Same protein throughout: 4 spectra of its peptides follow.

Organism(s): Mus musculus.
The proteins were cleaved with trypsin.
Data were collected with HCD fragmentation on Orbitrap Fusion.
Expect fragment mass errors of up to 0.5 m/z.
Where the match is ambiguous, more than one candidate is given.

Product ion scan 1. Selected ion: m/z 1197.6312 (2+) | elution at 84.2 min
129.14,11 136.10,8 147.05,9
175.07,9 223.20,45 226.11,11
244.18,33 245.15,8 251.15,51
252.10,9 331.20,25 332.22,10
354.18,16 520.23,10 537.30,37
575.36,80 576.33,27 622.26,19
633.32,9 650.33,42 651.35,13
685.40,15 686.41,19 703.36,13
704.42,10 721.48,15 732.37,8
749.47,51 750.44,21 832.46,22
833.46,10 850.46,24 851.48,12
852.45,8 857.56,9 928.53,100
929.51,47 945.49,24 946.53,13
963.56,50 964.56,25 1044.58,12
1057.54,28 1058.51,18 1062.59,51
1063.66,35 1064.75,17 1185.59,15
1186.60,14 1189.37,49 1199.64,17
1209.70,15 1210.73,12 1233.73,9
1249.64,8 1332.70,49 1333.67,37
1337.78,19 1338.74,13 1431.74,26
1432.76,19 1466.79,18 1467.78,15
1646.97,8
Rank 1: HIGNDIVTIVFQEPGAQPFSPK (99%)
Marked peaks:
y9	928.53
y5	575.36
b10	1062.59
b2	251.15
b7	749.47
b9	963.56
y12	1332.70
y9 iso1	929.51
a2	223.20
b6	650.33
y12 iso1	1333.67
b5	537.30
b10 iso1	1063.66
y2	244.18
y10	1057.54
y5 iso1	576.33
y13	1431.74
y3	331.20
b9 iso1	964.56
b8	850.46
b9-H2O	945.49
b8-H2O	832.46
b7 iso1	750.44
y13 iso1	1432.76
a6	622.26
b12	1337.78
y6-NH3	686.41
b13	1466.79
y10 iso1	1058.51
b11	1209.70
a7	721.48
y6-H2O	685.40
y11	1185.59
b13 iso1	1467.78
b6 iso1	651.35
b12 iso1	1338.74
y6	703.36
b10-H2O	1044.58
b8 iso1	851.48
b11 iso1	1210.73
y1-H2O	129.14
y2-H2O	226.11
b5-NH3	520.23
y1	147.05
b6-NH3	633.32
b7-NH3	732.37

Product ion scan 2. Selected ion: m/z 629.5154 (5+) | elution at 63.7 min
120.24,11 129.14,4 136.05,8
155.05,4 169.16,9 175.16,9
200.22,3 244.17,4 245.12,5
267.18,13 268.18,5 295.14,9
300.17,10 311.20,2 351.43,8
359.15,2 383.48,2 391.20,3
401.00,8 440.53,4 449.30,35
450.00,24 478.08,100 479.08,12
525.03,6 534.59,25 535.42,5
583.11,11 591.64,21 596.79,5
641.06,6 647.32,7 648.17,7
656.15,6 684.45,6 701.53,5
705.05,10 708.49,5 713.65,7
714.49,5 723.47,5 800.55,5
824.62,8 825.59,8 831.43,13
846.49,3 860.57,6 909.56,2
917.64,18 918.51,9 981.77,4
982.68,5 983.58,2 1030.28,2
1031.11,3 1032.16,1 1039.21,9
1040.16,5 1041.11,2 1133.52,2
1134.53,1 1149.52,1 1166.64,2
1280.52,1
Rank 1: FFYQKEHWNYFGADENLGPVAVSIRR (99%)
Marked peaks:
y9^2	478.08
y8^2	449.30
y10^2	534.59
y11^2	591.64
b14^2	917.64
a2	267.18
immonium F	120.24
b2	295.14
b16^2	1039.21
y1	175.16
b12^2	824.62
y7^2	401.00
y6^2	351.43
immonium Y	136.05
b9^2	641.06
y6-NH3	684.45
y7	800.55
y6	701.53
b8	1166.64
b9	1280.52

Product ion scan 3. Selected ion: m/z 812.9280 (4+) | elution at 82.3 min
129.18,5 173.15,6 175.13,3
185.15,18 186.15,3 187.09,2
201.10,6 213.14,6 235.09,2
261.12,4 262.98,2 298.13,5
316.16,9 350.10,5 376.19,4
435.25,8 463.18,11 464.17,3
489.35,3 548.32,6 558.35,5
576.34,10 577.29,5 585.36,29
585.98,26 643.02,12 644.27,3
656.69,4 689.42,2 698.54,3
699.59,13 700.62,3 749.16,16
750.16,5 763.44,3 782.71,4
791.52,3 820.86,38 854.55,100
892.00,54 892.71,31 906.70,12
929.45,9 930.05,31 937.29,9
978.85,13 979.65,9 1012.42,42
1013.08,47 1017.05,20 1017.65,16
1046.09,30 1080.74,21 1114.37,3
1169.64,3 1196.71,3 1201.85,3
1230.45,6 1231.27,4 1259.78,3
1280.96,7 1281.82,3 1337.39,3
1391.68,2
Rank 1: LSDFLITGGGKGSGFSLDVIDGPISQRENLR (99%)
Marked peaks:
y26^3	892.00
y24^3	820.86
y30^3	1046.09
y10^2	585.36
y20^2	1080.74
y29^3	1017.05
y13^2	749.16
y28^3	978.85
y12^2	699.59
y11^2	643.02
y16^2	906.70
b4	463.18
b5	576.34
b3	316.16
a4	435.25
y25^2	1280.96
b2	201.10
a2	173.15
y24^2	1230.45
b5-H2O	558.35
b3-H2O	298.13
y10	1169.64
b4 iso1	464.17
y1	175.13
y23^2	1201.85
y26^2	1337.39
b6	689.42

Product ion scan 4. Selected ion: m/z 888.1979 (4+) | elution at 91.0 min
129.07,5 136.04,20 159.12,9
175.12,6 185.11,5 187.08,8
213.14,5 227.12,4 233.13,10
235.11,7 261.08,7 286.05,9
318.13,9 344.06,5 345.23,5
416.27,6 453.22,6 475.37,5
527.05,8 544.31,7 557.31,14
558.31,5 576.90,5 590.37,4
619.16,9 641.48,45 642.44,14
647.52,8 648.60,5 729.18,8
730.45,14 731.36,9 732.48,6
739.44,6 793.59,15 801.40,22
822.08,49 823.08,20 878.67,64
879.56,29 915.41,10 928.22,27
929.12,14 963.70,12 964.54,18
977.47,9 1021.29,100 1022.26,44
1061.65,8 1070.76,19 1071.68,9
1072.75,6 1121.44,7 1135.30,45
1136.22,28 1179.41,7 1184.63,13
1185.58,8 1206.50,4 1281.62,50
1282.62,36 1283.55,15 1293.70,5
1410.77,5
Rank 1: RNGLGQLGFHVNYEGIVADVEPYGYAWQAGLR (99%)
Marked peaks:
b19^2	1021.29
b16^2	878.67
y11	1281.62
b15^2	822.08
y11^2	641.48
b21^2	1135.30
y11 iso1	1282.62
b17^2	928.22
y7	801.40
immonium Y	136.04
b20^2	1070.76
y8	964.54
b14^2	793.59
y6	730.45
y10	1184.63
b18^2	963.70
immonium W	159.12
b17^3	619.16
y10 iso1	1185.58
b12^2	647.52
b20-H2O^2	1061.65
y5	544.31
y4	416.27
b7	739.44
y1	175.12
a1	129.07
b12	1293.70
b11^2	590.37

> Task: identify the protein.
Signal-induced proliferation-associated 1-like protein 1 (Sipa1l1, Q8C0T5).